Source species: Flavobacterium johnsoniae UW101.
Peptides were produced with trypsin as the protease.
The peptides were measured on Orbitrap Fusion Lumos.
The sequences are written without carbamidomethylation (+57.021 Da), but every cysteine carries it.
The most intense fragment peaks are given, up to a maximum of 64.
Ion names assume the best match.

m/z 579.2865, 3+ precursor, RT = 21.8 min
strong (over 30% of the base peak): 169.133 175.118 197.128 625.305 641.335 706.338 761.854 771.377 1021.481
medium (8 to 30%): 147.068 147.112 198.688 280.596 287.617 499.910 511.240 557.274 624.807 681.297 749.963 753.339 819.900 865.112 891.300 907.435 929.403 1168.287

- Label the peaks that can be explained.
  175.12: y1 +R; 641.34: y5; 907.44: y7 +HE; 1021.48: y8 +N; 511.24: y8(2+); 624.81: y11(2+) +AGV; 706.34: y12(2+) +Y; 819.90: y14(2+) +VQ; 197.13: b2 +PV; 761.85: y13-NH3(2+); 169.13: a2; 625.31: y11(2+) iso1

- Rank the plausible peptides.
  PVQYAGVNHEHETVR
Probability correct: 99%